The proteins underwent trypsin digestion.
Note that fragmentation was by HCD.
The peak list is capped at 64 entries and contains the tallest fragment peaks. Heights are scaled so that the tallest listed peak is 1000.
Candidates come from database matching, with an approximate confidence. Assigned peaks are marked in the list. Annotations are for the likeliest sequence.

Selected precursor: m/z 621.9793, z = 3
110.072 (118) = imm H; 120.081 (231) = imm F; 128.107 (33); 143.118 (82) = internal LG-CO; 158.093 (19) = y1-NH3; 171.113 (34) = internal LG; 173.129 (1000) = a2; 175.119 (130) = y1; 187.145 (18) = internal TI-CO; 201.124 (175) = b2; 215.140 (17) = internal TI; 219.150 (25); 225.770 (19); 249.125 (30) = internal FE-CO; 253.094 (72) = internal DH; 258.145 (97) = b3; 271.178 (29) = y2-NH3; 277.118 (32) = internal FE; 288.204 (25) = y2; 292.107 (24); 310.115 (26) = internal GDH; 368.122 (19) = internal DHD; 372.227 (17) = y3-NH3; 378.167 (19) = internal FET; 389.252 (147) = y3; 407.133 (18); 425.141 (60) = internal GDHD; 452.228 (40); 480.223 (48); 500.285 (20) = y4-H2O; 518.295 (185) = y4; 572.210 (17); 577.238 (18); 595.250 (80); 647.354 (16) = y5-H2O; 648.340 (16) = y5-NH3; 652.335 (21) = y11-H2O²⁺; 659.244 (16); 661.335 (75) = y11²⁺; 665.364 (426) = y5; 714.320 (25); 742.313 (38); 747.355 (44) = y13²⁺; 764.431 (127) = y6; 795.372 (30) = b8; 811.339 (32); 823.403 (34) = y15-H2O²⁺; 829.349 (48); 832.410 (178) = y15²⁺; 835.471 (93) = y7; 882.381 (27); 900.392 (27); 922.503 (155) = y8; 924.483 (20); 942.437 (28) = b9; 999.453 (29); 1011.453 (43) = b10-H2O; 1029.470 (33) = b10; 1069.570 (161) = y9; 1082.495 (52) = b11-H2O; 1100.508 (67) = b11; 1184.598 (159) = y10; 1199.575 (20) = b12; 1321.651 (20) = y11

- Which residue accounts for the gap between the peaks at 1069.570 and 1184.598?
  The match is aspartate (D): gap 115.028, residue mass 115.027.

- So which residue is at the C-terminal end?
  It is arginine (R).

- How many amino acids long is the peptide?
  17 residues long.

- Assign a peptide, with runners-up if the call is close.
  - SLGLGDHDFSAVFETIR - secure, 99%

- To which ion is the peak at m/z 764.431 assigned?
  The signal at m/z 764.431 is annotated y6: the last 6 residues (VFETIR), charge 1+.

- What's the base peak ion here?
  m/z 173.129 is identified as a2, representing the first 2 residues (SL), charge 1+, minus CO.

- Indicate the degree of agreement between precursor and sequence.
  The m/z should be 621.9794 in theory, so the error is -0.1 ppm.

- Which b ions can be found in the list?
  b2, b3, b8, b9, b10, b11 and b12.